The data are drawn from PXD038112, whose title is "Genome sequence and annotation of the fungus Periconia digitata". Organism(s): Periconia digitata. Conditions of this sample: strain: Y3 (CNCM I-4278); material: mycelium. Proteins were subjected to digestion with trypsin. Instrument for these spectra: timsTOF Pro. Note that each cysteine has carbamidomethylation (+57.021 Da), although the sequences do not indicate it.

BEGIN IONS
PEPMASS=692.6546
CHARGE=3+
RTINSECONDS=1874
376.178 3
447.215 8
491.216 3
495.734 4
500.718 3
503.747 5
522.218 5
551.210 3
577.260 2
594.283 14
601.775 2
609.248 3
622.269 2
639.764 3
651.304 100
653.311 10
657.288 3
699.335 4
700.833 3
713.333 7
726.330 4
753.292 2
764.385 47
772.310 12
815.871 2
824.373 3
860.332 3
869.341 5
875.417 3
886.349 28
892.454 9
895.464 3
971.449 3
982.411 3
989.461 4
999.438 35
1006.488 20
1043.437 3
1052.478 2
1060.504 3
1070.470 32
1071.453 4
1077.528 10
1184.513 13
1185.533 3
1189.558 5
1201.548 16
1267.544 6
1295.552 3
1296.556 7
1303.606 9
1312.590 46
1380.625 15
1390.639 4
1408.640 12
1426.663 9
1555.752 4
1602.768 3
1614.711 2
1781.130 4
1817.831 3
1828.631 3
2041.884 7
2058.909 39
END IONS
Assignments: 376.178 y3, 447.215 y4, 594.283 y5, 651.304 y6, 764.385 y7, 892.454 y8, 1006.488 y9, 503.747 y9^2+, 1077.528 y10, 522.218 b4, 609.248 b5, 772.310 b6, 886.349 b7, 999.438 b8, 1070.470 b9, 1184.513 b10, 1312.590 b11, 713.333 b12^2+, 577.260 y5-NH3, 875.417 y8-NH3, 989.461 y9-NH3, 1060.504 y10-NH3, 869.341 b7-NH3, 982.411 b8-NH3, 491.216 b8-H2O^2+, 1052.478 b9-H2O, 1295.552 b11-NH3, 1408.640 b12-NH3
Best match: DKDYSYNLANQLGFADNK
Confidence: confident, 99%
Modified residues: none
Molecular formula: C91H134N24O32
Calculated monoisotopic mass: 2074.9596 Da
Mass error: -8.5 ppm
Share of listed intensity explained: 68%
Cleavages seen: 12 of 17
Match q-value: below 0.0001
Neutral mass: 2074.942 Da